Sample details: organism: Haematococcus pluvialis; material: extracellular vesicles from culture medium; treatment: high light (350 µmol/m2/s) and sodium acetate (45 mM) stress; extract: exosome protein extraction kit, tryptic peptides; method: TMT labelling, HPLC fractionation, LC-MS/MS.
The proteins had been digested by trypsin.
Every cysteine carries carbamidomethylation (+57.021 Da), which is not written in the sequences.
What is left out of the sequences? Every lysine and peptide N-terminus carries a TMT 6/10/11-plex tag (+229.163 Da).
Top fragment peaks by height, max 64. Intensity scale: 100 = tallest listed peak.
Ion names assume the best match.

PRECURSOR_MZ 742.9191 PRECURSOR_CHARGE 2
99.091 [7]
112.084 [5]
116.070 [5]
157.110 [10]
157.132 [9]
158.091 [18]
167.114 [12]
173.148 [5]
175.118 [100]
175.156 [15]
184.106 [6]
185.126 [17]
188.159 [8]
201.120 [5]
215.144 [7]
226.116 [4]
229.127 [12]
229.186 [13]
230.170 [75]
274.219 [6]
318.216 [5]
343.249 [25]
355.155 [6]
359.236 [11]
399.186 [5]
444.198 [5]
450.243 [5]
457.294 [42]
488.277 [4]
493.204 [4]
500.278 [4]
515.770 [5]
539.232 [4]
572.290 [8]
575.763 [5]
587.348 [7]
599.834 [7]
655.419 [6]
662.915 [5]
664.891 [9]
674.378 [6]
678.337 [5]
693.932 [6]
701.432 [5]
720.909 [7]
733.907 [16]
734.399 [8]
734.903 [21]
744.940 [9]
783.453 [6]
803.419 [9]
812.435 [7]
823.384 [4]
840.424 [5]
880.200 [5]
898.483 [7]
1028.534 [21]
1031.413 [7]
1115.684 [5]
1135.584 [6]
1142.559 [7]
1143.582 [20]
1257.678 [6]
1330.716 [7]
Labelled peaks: 157.13 -> internal-LA-CO, 158.09 -> y1-NH3, 175.12 -> y1, 185.13 -> internal-LA, 226.12 -> internal-PQ, 229.13 -> y2-NH3, 230.17 -> whole tag, 343.25 -> b1, 359.24 -> y3, 457.29 -> b2, 488.28 -> y4, 587.35 -> y5, 674.38 -> y6, 733.91 -> precursor-H2O(2+), 734.40 -> precursor-NH3(2+), 803.42 -> y7, 898.48 -> b6, 1028.53 -> y9, 1142.56 -> y10
First choice: LNPQESVELAR [very strong, 99%]
Elemental formula: C61[13C]4H110N17[15N]O21; Calculated monoisotopic mass: 1483.8197 Da; Intensity explained: 55%; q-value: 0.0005; From protein: Clathrin heavy chain-like (HaLaN_25104, A0A699ZWN7); Residues: 77-87; Residues whose order the peaks leave open: P3-Q4, L9-A10